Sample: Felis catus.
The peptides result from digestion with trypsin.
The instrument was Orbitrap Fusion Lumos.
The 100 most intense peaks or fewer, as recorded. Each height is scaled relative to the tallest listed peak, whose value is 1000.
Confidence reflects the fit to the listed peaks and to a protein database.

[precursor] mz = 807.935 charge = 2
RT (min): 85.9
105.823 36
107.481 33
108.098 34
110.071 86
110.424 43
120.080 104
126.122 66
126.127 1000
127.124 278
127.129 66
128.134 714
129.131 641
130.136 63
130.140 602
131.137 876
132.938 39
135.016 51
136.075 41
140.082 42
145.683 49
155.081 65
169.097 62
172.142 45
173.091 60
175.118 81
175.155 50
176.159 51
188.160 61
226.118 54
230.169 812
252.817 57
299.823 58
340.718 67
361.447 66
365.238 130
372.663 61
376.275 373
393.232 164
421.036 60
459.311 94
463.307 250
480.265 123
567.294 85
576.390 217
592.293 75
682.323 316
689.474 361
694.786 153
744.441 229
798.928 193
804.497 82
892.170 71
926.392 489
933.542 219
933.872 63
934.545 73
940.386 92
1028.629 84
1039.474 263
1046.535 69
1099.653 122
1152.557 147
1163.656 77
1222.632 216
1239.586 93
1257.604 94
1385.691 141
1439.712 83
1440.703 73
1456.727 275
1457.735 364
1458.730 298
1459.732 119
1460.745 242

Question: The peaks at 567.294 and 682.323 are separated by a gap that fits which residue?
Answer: Gap: 115.029 | Match: aspartate (D) | Residue mass: 115.027

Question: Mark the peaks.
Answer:
126.12 tag reporter
126.13 tag reporter
127.12 tag reporter
127.13 tag reporter
128.13 tag reporter
129.13 tag reporter
130.14 tag reporter
130.14 tag reporter
131.14 tag reporter
136.08 immonium Y
230.17 intact tag
365.24 a1
376.28 y1
393.23 b1
463.31 y2
480.27 b2
567.29 b3
576.39 y3
682.32 b4
689.47 y4
798.93 precursor-H2O²⁺
804.50 y5
926.39 b6
933.54 y6
934.55 y6 M+1
1039.47 b7
1152.56 b8
1222.63 y9
1239.59 b9

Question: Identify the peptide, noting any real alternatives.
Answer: (tmt)-YSSDEDLLSK(tmt)
Posterior probability: 99%